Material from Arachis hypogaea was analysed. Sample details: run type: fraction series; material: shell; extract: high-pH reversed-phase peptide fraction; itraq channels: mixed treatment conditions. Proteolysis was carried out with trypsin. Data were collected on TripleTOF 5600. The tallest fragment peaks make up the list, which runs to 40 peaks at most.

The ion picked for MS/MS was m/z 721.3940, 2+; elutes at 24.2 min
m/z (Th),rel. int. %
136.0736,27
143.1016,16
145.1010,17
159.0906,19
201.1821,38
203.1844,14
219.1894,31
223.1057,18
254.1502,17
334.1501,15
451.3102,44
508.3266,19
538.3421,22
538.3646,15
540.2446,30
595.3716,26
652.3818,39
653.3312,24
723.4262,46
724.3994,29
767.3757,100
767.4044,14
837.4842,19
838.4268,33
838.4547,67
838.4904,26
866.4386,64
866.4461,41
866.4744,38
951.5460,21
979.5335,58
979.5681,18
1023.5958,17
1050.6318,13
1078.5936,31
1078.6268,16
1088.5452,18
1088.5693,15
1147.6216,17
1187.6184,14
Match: VATFWIESGK(+304.21)
How sure: tentative, 60%
Fragment ions: imm(W) = 159.0906, b3-18 = 254.1502, y1 = 451.3102, y3 = 595.3716, y5 = 837.4842, y6 = 1023.5958